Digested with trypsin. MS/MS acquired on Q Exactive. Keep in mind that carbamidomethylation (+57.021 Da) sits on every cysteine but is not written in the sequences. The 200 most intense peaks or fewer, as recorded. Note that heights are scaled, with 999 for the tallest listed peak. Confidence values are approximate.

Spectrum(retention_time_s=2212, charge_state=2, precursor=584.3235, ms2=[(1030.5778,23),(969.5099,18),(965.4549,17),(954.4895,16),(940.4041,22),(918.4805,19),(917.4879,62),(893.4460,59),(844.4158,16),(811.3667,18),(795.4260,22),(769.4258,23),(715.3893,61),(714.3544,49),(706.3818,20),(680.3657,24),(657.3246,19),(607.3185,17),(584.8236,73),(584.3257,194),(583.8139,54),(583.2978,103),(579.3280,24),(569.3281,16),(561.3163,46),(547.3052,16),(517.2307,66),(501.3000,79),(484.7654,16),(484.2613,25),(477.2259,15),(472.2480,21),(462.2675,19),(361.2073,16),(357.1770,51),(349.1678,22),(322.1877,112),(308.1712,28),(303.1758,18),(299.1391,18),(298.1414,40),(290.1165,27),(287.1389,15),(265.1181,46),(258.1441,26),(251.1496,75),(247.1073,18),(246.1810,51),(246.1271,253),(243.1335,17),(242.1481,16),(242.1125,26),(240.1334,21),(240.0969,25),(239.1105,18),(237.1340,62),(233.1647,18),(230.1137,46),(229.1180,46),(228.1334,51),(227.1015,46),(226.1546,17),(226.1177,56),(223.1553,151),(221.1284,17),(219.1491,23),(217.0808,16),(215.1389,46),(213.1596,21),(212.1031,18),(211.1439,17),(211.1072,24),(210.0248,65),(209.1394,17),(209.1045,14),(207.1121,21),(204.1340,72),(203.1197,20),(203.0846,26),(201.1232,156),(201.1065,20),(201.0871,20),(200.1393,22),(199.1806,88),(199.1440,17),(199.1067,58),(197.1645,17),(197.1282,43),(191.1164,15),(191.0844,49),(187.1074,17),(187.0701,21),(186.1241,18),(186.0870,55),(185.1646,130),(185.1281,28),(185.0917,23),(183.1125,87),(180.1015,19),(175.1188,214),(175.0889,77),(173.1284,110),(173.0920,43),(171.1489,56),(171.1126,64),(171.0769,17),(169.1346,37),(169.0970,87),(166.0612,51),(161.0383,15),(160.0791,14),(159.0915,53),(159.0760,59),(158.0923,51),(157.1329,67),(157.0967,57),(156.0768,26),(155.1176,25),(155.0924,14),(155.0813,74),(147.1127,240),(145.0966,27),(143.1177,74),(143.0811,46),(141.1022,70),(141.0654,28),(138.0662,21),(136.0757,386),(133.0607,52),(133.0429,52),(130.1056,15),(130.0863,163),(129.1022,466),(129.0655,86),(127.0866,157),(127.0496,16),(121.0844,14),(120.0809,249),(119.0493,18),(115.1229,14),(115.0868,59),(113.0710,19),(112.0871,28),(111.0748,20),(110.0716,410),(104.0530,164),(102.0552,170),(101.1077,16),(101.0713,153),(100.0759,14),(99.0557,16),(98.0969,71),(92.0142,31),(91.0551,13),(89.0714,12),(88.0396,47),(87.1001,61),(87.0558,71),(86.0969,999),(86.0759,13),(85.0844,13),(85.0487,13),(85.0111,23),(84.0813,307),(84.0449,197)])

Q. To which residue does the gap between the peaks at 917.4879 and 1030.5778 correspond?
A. Subtraction gives 113.0899, which matches the residue mass of leucine or isoleucine (L/I) (113.0841).

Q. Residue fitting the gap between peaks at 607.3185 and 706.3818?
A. Between the peaks lies a gap of 99.0633, matching valine (V), for which the residue mass is 99.0684.

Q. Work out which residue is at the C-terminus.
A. Lysine, K.

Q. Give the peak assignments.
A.
147.1127	y1
349.1678	y3
561.3163	y5
917.4879	y8
1030.5778	y9
251.1496	b2
607.3185	b5
706.3818	b6
129.1022	y1-18
130.0863	y1-17
223.1553	a2
357.1770	internal EVQ
84.0449	E-18 immonium
84.0813	K-17 immonium
86.0969	L/I immonium
88.0396	D immonium
101.0713	Q immonium
101.1077	K immonium
102.0552	E immonium
110.0716	H immonium
85.0487	E-18 immonium M+1
85.0844	K-17 immonium M+1
87.1001	L/I immonium M+1
111.0748	H immonium M+1
130.1056	y1-18 M+1

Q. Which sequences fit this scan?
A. HIEVQVLSDK - 95%

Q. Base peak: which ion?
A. The peak at m/z 86.0969 comes from L/I immonium, that is, the immonium ion of leucine or isoleucine.